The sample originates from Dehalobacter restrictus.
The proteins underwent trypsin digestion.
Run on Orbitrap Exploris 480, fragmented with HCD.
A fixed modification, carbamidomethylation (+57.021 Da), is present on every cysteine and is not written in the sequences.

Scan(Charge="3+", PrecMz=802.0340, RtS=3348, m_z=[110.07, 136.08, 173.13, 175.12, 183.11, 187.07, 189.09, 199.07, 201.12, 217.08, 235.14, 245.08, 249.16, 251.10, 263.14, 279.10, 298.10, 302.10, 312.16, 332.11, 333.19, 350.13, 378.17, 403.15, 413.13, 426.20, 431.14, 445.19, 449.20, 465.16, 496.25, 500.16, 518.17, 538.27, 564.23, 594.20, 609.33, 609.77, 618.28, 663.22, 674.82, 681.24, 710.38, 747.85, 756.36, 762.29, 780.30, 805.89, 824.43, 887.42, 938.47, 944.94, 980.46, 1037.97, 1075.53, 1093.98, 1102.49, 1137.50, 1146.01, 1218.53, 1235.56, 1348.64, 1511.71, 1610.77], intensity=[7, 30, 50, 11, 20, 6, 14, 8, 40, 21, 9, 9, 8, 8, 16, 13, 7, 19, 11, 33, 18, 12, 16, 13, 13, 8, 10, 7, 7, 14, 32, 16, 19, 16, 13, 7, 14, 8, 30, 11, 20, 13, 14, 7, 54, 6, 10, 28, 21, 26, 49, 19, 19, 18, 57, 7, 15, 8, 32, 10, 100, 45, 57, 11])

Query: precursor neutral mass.
Result 2403.080 Da; calc: (m/z − 1.00728) × 3.

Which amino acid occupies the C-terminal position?
Arginine [R].

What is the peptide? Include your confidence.
#1 ISEDADYVYICHNNTIYGTR (confidence 99%)

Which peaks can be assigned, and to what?
imm(H)	110.07
imm(Y)	136.08
a2	173.13
y1	175.12
b2-H2O	183.11
int. DA	187.07
int. SE-CO	189.09
int. SE-H2O	199.07
b2	201.12
int. SE	217.08
int. YV-CO	235.14
int. ED	245.08
int. DY-CO	251.10
int. YV	263.14
int. DY	279.10
int. DAD	302.10
b3-H2O	312.16
int. SED	332.11
y3	333.19
int. ADY	350.13
int. DYV	378.17
int. SEDA	403.15
int. YVY	426.20
int. EDAD	431.14
b4	445.19
int. ADYV	449.20
int. DADY	465.16
y4	496.25
y9(2+)	538.27
y5	609.33
y10-NH3(2+)	609.77
y10(2+)	618.28
y11(2+)	674.82
y6	710.38
y12-NH3(2+)	747.85
y12(2+)	756.36
y13(2+)	805.89
y7	824.43
y14(2+)	887.42
y8	938.47
y15(2+)	944.94
y16(2+)	980.46
y17(2+)	1037.97
y9	1075.53
y18-NH3(2+)	1093.98
y18(2+)	1102.49
y19-NH3(2+)	1137.50
y19(2+)	1146.01
y10-NH3	1218.53
y10	1235.56
y11	1348.64
y12	1511.71
y13	1610.77

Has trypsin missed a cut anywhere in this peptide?
No site was missed.

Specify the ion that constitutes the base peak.
m/z 1235.56 is labelled y10, which refers to the last 10 residues (CHNNTIYGTR), charge 1+.